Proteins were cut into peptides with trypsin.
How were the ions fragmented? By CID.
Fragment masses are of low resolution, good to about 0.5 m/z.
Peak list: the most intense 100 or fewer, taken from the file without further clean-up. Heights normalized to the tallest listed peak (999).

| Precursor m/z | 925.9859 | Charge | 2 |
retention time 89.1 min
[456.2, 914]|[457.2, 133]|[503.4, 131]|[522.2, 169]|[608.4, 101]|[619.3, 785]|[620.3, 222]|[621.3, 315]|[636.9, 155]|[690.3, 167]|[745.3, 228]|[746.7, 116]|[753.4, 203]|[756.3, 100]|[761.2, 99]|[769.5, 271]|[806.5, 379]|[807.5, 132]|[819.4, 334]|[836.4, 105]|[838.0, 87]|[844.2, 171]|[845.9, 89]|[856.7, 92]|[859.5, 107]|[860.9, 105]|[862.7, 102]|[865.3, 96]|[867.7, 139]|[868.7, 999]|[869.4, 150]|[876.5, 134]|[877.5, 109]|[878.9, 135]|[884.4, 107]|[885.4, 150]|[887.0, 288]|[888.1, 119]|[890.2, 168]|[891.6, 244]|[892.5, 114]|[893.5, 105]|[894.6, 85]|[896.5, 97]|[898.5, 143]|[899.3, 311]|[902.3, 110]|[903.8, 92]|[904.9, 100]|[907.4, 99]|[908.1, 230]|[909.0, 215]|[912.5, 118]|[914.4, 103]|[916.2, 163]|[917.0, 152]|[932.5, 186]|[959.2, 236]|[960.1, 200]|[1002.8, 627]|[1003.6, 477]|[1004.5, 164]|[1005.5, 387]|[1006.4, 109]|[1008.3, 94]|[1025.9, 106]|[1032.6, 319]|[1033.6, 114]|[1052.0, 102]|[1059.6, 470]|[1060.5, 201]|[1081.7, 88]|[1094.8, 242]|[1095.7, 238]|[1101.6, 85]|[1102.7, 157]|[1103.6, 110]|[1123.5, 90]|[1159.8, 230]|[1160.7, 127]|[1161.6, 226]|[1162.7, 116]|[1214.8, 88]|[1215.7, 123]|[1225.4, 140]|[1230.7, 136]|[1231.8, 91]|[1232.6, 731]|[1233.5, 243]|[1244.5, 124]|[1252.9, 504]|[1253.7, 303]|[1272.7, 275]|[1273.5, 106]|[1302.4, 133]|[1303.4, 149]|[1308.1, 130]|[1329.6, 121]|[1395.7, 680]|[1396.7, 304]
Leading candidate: (-17.03)-QPVDVVQGIIEAYPSPR, probability 99%
Chemical formula: C84H131N21O26; Theoretical neutral mass: 1849.9574 Da; Mass error: -0.1 ppm; Matched intensity: 35%; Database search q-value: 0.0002; Precursor neutral mass: 1849.957 Da
Ions assigned: 456.2 = y4, 619.3 = y5, 1232.6 = b12, 1395.7 = b13, 806.5 = b8, 819.4 = y7, 1032.6 = b10, 621.3 = b6, 1396.7 = b13 M+1, 1233.5 = b12 M+1, 1161.6 = b11, 620.3 = y5 M+1, 932.5 = y8, 522.2 = b5, 690.3 = y6, 1102.7 = y10, 917.0 = precursor-H2O^2+, 1230.7 = y11, 457.2 = y4 M+1, 807.5 = b8 M+1, 1215.7 = b12-NH3, 1329.6 = y12, 1162.7 = b11 M+1, 1033.6 = b10 M+1, 1103.6 = y10 M+1, 1231.8 = y11 M+1